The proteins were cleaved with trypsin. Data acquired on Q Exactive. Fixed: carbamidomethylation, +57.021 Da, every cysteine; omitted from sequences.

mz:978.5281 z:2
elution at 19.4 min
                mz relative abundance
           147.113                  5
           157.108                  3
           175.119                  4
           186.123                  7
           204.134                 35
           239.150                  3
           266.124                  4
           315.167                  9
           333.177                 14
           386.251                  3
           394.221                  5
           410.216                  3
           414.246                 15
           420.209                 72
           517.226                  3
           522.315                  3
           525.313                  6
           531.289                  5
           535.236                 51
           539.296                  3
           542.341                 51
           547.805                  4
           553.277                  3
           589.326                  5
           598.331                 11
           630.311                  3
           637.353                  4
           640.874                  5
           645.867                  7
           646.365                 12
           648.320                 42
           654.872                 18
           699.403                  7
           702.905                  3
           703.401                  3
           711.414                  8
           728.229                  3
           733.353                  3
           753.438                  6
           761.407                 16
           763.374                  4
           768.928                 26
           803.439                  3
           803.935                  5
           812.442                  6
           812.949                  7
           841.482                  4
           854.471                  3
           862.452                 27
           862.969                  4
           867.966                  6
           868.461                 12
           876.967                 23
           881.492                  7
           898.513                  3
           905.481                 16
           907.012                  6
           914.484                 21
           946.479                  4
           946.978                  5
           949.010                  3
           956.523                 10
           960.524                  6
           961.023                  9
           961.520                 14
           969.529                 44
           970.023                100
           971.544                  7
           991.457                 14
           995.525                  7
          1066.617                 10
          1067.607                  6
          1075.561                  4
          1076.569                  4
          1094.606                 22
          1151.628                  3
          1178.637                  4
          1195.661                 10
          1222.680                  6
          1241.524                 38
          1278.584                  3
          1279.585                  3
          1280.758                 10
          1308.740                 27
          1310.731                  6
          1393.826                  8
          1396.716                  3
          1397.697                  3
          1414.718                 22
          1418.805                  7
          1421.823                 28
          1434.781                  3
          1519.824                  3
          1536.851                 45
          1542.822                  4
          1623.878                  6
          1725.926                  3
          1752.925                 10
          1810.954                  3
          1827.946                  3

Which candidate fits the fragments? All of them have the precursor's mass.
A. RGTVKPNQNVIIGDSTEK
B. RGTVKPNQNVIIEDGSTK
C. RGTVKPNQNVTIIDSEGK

Choice C, RGTVKPNQNVTIIDSEGK.

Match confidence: 99%
Fragment ions: 147.113 [y1]; 186.123 [y2-H2O]; 204.134 [y2]; 315.167 [y3-H2O]; 333.177 [y3]; 386.251 [a4]; 414.246 [b4]; 420.209 [y4]; 517.226 [y5-H2O]; 525.313 [b5-NH3]; 535.236 [y5]; 539.296 [b10-NH3++]; 542.341 [b5]; 547.805 [b10++]; 553.277 [int. PNQNV]; 589.326 [b11-H2O++]; 598.331 [b11++]; 630.311 [y6-H2O]; 645.867 [b12-H2O++]; 646.365 [b12-NH3++]; 648.320 [y6]; 654.872 [b12++]; 702.905 [b13-NH3++]; 703.401 [b13-NH3++ M+1]; 711.414 [b13++]; 753.438 [b7]; 761.407 [y7]; 768.928 [b14++]; 803.439 [b15-H2O++]; 803.935 [b15-NH3++]; 812.442 [b15++]; 812.949 [b15++ M+1]; 862.452 [y8]; 862.969 [y16-H2O++]; 867.966 [b16-H2O++]; 868.461 [b16-H2O++ M+1]; 876.967 [b16++]; 881.492 [b8]; 905.481 [b17++]; 961.520 [y9]; 969.529 [precursor-H2O++]; 970.023 [precursor-NH3++]; 1066.617 [a10]; 1067.607 [a10 M+1]; 1075.561 [y10]; 1076.569 [y10 M+1]; 1094.606 [b10]; 1178.637 [b11-NH3]; 1195.661 [b11]; 1280.758 [a12]; 1308.740 [b12]; 1393.826 [a13]; 1396.716 [y13-H2O]; 1397.697 [y13-NH3]; 1414.718 [y13]; 1421.823 [b13]; 1519.824 [b14-NH3]; 1536.851 [b14]; 1542.822 [y14]; 1623.878 [b15]; 1752.925 [b16]